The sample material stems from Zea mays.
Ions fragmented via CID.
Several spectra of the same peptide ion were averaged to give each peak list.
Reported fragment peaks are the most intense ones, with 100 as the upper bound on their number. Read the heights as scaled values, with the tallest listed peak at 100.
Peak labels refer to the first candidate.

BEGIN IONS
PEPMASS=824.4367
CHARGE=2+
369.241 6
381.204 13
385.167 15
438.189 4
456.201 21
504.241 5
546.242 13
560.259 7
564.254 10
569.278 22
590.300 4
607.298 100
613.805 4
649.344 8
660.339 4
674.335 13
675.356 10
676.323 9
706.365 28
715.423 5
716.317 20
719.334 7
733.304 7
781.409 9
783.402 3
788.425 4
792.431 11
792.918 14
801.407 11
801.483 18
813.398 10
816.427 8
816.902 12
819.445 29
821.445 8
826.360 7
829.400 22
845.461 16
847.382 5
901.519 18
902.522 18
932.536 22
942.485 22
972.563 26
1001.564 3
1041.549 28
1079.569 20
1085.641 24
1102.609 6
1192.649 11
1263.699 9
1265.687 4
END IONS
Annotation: 381.204 y3 +AYK; 607.298 y5 +PE; 706.365 y6 +V; 819.445 y7 +L; 932.536 y8 +I; 1079.569 y9 +M[Oxidation]; 1192.649 y10 +L; 1263.699 y11 +A; 385.167 b4; 456.201 b5 +A; 569.278 b6 +L; 716.317 b7 +M[Oxidation]; 829.400 b8 +I; 942.485 b9 +L; 1041.549 b10 +V; 438.189 b5-H2O; 801.407 a8; 792.431 precursor-CH4SO^2
Match: SPAEALM[Oxidation]ILVPEAYK (secure, 99%)
Modified residues: oxidation on M7; Theoretical neutral mass: 1646.8589 Da; Backbone bonds with an ion: 8 of 14